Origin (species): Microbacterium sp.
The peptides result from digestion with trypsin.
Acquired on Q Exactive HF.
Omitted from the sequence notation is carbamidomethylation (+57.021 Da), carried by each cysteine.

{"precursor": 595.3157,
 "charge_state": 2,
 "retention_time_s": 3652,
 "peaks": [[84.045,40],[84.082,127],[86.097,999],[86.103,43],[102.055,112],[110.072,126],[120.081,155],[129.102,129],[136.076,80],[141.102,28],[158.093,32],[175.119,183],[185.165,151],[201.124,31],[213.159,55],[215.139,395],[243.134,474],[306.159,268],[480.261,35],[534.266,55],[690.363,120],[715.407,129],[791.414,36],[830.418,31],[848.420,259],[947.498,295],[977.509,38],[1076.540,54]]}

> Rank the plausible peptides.
1) IEVGTGVIDMR: very strong

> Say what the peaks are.
imm(E-H2O) at 84.045 | imm(L/I) at 86.097 | imm(E) at 102.055 | y(1)-NH3 at 158.093 | y(1) at 175.119 | internal VI-CO at 185.165 | internal VI at 213.159 | a(2) at 215.139 | b(2) at 243.134 | y(2) at 306.159 | y(4) at 534.266 | y(6) at 690.363 | y(7) at 791.414 | y(8)-H2O at 830.418 | y(8) at 848.420 | y(9) at 947.498 | y(10) at 1076.540